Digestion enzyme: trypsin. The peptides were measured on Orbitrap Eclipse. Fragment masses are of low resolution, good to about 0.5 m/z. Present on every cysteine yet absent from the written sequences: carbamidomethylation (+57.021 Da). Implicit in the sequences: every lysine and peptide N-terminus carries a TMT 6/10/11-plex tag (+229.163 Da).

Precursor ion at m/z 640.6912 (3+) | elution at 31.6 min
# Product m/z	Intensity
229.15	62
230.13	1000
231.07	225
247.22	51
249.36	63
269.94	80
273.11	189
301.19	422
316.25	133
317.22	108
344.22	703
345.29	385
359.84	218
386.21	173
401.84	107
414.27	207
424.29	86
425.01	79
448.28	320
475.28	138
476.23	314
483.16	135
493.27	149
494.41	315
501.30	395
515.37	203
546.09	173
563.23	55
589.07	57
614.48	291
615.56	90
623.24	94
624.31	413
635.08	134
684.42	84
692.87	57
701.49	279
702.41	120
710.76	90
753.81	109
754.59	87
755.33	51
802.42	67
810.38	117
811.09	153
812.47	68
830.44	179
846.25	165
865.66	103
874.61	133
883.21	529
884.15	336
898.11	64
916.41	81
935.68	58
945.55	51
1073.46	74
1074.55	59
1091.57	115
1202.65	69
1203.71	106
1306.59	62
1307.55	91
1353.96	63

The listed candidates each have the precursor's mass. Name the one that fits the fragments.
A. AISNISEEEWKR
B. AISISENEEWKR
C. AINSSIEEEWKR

B, i.e. AISISENEEWKR.

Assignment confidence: confident, 99%
Annotated peaks:
| m/z | ion |
|---|---|
| 359.84 | y3++ |
| 424.29 | y4++ |
| 546.09 | y6++ |
| 1306.59 | y8 |
| 710.76 | y9++ |
| 753.81 | y10++ |
| 810.38 | y11++ |
| 301.19 | b1 |
| 414.27 | b2 |
| 501.30 | b3 |
| 614.48 | b4 |
| 830.44 | b6 |
| 1073.46 | b8 |
| 1202.65 | b9 |
| 515.37 | y2-NH3 |
| 812.47 | b6-H2O |
| 273.11 | a1 |
| 386.21 | a2 |
| 701.49 | b5 or y9-H2O++ |
| 615.56 | b4 13C |
| 1074.55 | b8 13C |